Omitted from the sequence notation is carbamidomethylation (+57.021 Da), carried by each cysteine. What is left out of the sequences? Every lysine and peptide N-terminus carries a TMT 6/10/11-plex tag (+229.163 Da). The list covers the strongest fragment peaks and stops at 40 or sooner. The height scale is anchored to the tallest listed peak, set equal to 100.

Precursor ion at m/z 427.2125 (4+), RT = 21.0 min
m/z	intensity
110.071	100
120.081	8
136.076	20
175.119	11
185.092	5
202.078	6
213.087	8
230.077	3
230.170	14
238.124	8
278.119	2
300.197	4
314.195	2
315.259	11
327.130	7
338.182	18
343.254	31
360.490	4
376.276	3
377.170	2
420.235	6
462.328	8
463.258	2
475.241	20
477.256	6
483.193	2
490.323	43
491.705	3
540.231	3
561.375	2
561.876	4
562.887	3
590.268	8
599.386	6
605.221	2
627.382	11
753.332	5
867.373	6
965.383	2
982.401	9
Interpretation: IFHPDNYDHYR
Estimated probability: 0.99
PTMs: only the fixed ones; Chemical formula: C76[13C]4H109N20[15N]O21; Error: -0.1 ppm; Matched intensity: 94%; Backbone bonds with an ion: 10 of 10; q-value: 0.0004; Source protein: Decarboxylase (EU348_10550, A0A411DMT8); Residues: 26-36; Neutral mass: 1704.821 Da; Termini: one end was not made by the enzyme; Residues whose order the peaks leave open: none
Fragment matches:
110.071  imm(H)
120.081  imm(F)
136.076  imm(Y)
175.119  y1
185.092  int PD-CO
213.087  int PD
230.077  int DN
230.170  intact tag
238.124  y3++
314.195  b3++
315.259  a1
327.130  int PDN
338.182  y2
343.254  b1
360.490  y8+++
377.170  y5++
420.235  b5++
462.328  a2
475.241  y3
477.256  b6++
483.193  y7-NH3++
490.323  b2
491.705  y7++
540.231  y8++
590.268  y4
599.386  a3
605.221  int PDNYD
627.382  b3
753.332  y5
867.373  y6
965.383  y7-NH3
982.401  y7

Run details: The sample derives from Chryseobacterium sp. P567. Experimental condition: strain: WX1; material: cells; time: 24 h; medium: doxycycline degradation medium. Enzymatic digestion was performed using trypsin. Measured on Orbitrap Exploris 480 (HCD).